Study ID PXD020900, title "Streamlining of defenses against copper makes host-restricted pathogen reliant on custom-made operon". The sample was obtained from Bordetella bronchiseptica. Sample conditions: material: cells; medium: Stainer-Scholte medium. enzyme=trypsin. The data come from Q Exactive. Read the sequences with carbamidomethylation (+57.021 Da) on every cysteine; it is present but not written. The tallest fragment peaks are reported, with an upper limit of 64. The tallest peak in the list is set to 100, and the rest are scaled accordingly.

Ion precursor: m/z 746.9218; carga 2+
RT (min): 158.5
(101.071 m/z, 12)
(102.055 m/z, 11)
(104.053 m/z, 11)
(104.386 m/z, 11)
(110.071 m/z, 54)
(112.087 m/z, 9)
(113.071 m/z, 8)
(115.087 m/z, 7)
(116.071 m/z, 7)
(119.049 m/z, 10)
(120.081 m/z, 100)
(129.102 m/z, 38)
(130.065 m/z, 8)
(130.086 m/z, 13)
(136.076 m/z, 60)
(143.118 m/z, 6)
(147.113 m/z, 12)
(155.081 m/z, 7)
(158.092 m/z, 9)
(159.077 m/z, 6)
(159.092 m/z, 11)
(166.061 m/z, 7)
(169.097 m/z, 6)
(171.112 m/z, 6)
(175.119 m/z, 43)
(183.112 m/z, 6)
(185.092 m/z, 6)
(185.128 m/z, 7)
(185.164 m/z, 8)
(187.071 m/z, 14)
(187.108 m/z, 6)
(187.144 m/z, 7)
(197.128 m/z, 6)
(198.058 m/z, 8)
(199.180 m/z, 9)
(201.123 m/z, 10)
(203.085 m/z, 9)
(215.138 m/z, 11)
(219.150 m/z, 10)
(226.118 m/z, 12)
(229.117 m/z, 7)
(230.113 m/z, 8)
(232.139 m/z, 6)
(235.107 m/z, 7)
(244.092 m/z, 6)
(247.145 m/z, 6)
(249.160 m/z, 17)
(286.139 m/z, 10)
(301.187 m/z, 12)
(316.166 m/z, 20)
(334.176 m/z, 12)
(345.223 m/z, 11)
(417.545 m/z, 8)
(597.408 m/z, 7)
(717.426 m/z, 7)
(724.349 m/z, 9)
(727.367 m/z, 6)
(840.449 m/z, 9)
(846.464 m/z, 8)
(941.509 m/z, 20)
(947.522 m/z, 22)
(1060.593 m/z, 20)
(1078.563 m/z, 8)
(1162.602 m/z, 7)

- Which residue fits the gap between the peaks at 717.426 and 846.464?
  Gap: 129.038 | Match: glutamate (E) | Residue mass: 129.043

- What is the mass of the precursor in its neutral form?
  A neutral mass of 1491.829 Da follows from (m/z − 1.00728) × 2.

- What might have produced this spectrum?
  VSFVLTESLDVKR (99%)

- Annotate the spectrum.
  175.119,y1
717.426,y6
846.464,y7
947.522,y8
1060.593,y9
187.108,b2
334.176,b3
158.092,y1-NH3
169.097,b2-H2O
316.166,b3-H2O
102.055,E immonium
112.087,R-NH3 immonium
120.081,F immonium